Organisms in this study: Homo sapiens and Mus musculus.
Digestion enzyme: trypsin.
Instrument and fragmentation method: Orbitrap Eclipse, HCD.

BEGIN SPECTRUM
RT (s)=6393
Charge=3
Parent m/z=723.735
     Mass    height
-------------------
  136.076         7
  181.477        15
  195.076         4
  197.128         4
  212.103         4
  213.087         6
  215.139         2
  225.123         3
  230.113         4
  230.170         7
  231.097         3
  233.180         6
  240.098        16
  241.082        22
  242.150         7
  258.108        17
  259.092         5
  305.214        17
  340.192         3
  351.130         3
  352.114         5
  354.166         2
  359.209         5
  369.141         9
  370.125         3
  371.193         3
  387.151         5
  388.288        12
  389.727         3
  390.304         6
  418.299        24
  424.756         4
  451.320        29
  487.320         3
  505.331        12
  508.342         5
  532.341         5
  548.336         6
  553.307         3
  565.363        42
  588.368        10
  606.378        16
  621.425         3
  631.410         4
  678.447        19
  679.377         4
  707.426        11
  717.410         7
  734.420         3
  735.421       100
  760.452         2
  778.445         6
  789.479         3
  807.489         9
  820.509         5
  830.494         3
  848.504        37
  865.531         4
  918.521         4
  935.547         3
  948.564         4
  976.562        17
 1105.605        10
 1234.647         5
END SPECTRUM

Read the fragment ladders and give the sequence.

Charge 3+ and m/z 723.735 put the neutral mass of the precursor at 2168.183 Da.

y ions, from the C-terminus, starting at water plus a proton (19.018):
y1 451.320: +432.302 = K(+304.21)
y2 565.363: +114.043 = N
y3 678.447: +113.084 = L/I
y4 807.489: +129.042 = E
y5 935.547: +128.058 = Q
Step from the last y ion to MH+: 1233.64 = an unassigned stretch

The b-ion series, read from the N-terminus, with a start of 1.007 (one proton):
b1 418.299: +417.292 = L/I with the terminal +304.21
b2 505.331: +87.032 = S
b3 606.378: +101.047 = T
b4 735.421: +129.043 = E
b5 848.504: +113.083 = L/I
b6 976.562: +128.058 = Q
b7 1105.605: +129.043 = E
b8 1234.647: +129.042 = E

Peptide: (tmtpro)-LSTELQEEQELNK(tmtpro) | calculated mass: 2168.182 Da. Note that the steps do not separate L from I.

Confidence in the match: 0.99
Fragment annotation:
y1 451.320
y2 565.363
y3 678.447
y4 807.489
y5 935.547
b1 418.299
b2 505.331
b3 606.378
b4 735.421
b5 848.504
b6 976.562
b7 1105.605
b8 1234.647
y2-NH3 548.336
y4-H2O 789.479
y5-NH3 918.521
b2-H2O 487.320
b3-H2O 588.368
b4-H2O 717.410
b5-H2O 830.494
a1 390.304
a4 707.426
a5 820.509
a6 948.564
internal-TE-H2O 213.087
internal-QE-CO 230.113
internal-TE 231.097
internal-QE-H2O 240.098
internal-EE-H2O 241.082
internal-LQ 242.150
internal-QE 258.108
internal-EE 259.092
internal-QEE-H2O 369.141
internal-ELQ 371.193
internal-QEE 387.151
intact tag 305.214